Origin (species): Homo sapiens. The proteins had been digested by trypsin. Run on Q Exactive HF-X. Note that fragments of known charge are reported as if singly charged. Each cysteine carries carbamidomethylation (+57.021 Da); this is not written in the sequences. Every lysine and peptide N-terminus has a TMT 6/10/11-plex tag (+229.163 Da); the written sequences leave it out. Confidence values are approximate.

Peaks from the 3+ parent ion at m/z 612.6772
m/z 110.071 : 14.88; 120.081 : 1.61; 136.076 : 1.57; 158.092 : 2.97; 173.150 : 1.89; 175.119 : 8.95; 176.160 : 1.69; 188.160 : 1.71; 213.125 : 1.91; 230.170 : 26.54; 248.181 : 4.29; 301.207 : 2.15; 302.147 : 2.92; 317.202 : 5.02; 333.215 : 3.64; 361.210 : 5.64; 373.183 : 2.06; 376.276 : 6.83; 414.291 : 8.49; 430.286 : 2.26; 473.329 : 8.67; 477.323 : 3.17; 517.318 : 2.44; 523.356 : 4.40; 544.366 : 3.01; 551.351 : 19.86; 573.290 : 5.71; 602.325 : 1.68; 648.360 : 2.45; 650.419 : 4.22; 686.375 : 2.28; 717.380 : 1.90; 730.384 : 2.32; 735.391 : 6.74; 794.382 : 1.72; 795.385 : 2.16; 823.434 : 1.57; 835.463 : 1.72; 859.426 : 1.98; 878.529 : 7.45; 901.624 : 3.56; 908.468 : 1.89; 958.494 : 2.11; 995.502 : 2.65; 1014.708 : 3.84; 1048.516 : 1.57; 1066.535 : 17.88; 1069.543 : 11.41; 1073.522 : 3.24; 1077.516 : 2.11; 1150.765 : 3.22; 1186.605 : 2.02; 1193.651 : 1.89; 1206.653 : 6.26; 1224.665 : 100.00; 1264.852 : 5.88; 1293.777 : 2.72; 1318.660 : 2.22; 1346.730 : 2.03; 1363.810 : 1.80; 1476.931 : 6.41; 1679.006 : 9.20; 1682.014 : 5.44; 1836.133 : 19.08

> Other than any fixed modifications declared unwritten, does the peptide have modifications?
No.

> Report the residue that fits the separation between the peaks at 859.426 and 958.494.
Observed 99.068, residue mass 99.068, matched to valine (V).

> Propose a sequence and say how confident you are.
AIHVLDVEQGQLER, very high

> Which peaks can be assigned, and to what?
y1 = 175.12 | y5 = 602.33 | y6 = 730.38 | y7 = 859.43 | y8 = 958.49 | y9 = 1073.52 | y10 = 1186.61 | b1 = 301.21 | b2 = 414.29 | b3 = 551.35 | b4 = 650.42 | b6 = 878.53 | y1-NH3 = 158.09 | a3 = 523.36 | immonium H = 110.07 | tag ion = 230.17

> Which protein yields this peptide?
WD repeat-containing protein 55 (WDR55, Q9H6Y2), residues 107 to 120.